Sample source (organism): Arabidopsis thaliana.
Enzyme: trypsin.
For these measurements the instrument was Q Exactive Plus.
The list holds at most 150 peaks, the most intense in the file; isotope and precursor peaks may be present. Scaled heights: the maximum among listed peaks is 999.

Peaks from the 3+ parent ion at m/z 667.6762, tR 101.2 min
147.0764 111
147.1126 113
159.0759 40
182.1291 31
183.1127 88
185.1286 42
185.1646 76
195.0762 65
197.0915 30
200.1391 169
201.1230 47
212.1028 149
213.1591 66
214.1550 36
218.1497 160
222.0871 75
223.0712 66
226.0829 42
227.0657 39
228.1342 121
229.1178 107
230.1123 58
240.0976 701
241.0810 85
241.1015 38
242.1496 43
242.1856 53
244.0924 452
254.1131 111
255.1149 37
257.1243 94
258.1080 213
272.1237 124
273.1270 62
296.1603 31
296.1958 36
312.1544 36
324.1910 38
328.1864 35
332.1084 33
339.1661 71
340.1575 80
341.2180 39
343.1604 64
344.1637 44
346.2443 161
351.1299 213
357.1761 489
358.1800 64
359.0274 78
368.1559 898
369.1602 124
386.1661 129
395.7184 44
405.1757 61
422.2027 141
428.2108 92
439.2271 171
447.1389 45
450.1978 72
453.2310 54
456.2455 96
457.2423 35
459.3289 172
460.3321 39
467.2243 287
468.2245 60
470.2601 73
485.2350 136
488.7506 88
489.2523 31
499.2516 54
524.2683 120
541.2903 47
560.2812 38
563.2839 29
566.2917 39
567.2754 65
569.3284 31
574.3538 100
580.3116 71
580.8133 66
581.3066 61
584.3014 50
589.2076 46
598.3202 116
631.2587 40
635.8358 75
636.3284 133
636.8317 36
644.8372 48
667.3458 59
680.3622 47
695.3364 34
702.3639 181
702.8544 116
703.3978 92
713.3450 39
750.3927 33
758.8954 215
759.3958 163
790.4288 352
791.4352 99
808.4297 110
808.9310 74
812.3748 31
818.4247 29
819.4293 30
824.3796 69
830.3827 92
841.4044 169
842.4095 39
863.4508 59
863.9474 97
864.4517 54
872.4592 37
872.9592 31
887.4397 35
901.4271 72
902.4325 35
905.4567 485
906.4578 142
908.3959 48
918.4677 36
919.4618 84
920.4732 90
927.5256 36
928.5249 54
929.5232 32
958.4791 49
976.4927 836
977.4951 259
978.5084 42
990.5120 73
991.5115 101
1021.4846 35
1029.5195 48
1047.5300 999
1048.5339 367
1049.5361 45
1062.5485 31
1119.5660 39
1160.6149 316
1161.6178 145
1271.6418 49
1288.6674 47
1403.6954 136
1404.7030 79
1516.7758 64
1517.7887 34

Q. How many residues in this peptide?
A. 18 amino acid residues.

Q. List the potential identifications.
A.
1) EQQVIDQLAADSEDLKAK (high, 99%)

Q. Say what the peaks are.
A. y_10 at 1047.5300 | b_3-H2O at 368.1559 | y_9 at 976.4927 | b_2-H2O at 240.0976 | int(IDQ) at 357.1761 | y_8 at 905.4567 | int(DQ) at 244.0924 | y_10 M+1 at 1048.5339 | y_7 at 790.4288 | y_11 at 1160.6149 | b_4-H2O at 467.2243 | y_9 M+1 at 977.4951 | y_14++ at 758.8954 | b_2 at 258.1080 | y_4 at 459.3289 | b_7 at 841.4044 | y_2-H2O at 200.1391 | y_14++ M+1 at 759.3958 | y_3 at 346.2443 | y_2 at 218.1497 | y_11 M+1 at 1161.6178 | y_8 M+1 at 906.4578 | y_13 at 1403.6954 | b_4 at 485.2350 | y_12-NH3++ at 636.3284 | b_3 at 386.1661 | b_3-H2O M+1 at 369.1602 | int(QV) at 228.1342 | y_10++ at 524.2683 | b_5 at 598.3202 | y_1 at 147.1126 | y_15++ at 808.4297 | int(ID) at 229.1178 | y_5 at 574.3538 | y_7 M+1 at 791.4352 | y_16-NH3++ at 863.9474 | int(QVID) at 456.2455 | int(QQ) at 257.1243 | y_6 at 703.3978 | int(DQLA) at 428.2108 | y_9++ at 488.7506 | b_2-NH3 at 241.0810 | y_13 M+1 at 1404.7030 | int(VI-CO) at 185.1646 | y_12-H2O++ at 635.8358 | y_15++ M+1 at 808.9310 | int(IDQL) at 470.2601 | b_5-H2O at 580.3116 | b_7-NH3 at 824.3796 | int(VI) at 213.1591 | y_14 at 1516.7758 | int(IDQ) M+1 at 358.1800 | b_4-H2O M+1 at 468.2245 | y_16-H2O++ at 863.4508 | a_2 at 230.1123 | y_8++ at 453.2310 | y_16-NH3++ M+1 at 864.4517 | int(LK) at 242.1856 | y_12-NH3 at 1271.6418 | y_9-H2O at 958.4791 | y_10-H2O at 1029.5195 | y_12++ at 644.8372 | y_12 at 1288.6674 | y_2-NH3 at 201.1230 | y_10 M+2 at 1049.5361 | y_7++ at 395.7184 | int(QL) at 242.1496 | int(LA) at 185.1286 | int(QVI) at 341.2180 | y_4 M+1 at 460.3321 | b_6 at 713.3450 | b_7 M+1 at 842.4095 | b_2-H2O M+1 at 241.1015 | y_16++ at 872.4592 | y_12-NH3++ M+1 at 636.8317 | int(QL-CO) at 214.1550 | a_4 at 457.2423 | int(VID) at 328.1864 | y_8-H2O at 887.4397 | y_14 M+1 at 1517.7887 | b_6-H2O at 695.3364 | int(DSE) at 332.1084 | y_16++ M+1 at 872.9592 | y_9++ M+1 at 489.2523